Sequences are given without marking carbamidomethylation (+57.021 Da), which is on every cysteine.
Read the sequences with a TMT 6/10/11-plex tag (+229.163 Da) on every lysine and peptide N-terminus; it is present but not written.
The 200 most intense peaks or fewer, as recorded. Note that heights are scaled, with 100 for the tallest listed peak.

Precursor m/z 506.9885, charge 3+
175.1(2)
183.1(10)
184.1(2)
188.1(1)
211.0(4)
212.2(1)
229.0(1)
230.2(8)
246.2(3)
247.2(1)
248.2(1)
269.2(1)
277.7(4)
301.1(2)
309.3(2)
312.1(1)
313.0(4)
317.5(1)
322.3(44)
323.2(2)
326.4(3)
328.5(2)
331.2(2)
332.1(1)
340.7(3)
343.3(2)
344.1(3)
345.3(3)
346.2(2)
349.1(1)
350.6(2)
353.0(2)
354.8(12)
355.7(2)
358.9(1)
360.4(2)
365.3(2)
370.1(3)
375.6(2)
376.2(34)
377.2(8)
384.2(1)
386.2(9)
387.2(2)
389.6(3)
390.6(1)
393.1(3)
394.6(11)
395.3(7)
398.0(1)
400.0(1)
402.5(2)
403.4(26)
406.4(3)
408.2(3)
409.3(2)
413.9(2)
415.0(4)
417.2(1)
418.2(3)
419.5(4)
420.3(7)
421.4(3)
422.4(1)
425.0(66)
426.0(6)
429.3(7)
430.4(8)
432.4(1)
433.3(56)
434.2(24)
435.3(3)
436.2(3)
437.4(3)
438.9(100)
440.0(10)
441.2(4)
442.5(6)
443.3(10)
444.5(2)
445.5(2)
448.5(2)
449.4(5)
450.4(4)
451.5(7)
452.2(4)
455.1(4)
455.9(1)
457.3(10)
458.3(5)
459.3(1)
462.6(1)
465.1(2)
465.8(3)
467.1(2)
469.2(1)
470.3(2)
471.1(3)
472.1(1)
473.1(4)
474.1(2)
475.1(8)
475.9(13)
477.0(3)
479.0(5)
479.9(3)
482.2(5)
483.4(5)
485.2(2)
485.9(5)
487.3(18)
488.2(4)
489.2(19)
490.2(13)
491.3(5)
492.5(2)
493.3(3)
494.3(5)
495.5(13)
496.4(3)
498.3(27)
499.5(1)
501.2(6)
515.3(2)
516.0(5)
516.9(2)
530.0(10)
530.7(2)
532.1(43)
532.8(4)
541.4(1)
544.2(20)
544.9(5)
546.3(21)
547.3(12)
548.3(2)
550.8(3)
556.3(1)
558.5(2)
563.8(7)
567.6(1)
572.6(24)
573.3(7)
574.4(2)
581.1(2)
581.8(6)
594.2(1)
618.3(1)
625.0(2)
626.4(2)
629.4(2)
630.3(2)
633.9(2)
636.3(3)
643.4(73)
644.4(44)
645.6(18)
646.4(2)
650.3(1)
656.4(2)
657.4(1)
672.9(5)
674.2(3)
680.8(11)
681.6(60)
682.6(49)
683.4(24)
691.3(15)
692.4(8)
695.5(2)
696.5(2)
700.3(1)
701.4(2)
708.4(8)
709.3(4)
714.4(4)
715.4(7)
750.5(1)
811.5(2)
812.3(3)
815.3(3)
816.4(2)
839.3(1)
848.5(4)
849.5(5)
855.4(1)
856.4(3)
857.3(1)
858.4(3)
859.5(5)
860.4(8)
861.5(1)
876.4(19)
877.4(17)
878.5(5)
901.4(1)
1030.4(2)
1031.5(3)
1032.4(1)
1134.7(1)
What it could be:
- RAPPGPAPLGK [firm, 99%]
Modified residues: only the fixed ones
Error: -0.7 ppm
Bonds covered: 8 of 10
Species: Mus musculus
Observed mass: 1517.944 Da
Annotated peaks:
mz,ion
438.9,b7++
643.4,y4
433.3,y2
322.3,y4++
532.1,y9++
376.2,y1
403.4,b6++
572.6,b10++
546.3,y3
544.2,b9++
876.4,b7
487.3,b8++
691.3,b5-NH3
354.8,b5++
457.3,b2
386.2,b1
692.4,b5-NH3 M+1
708.4,b5
377.2,y1 M+1
429.3,a2
714.4,y5
709.3,b5 M+1
811.5,y6
387.2,b1 M+1

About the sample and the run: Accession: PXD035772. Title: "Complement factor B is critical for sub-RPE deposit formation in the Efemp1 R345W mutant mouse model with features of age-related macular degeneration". The sample comes from Mus musculus. The study tests whether alternative complement pathway factor B (Cfb) is needed for sub-RPE deposit formation in Efemp1 R345W knock-in mice, a model with features of age-related macular degeneration. Eye proteomes from aged mice of different genotypes were compared by TMT11 multiplexed quantitative proteomics. All runs are fractions of one pooled labelled sample. Digested with trypsin. Measured on Orbitrap Fusion Lumos (CID). MS2 resolution: low (0.5 m/z tolerance).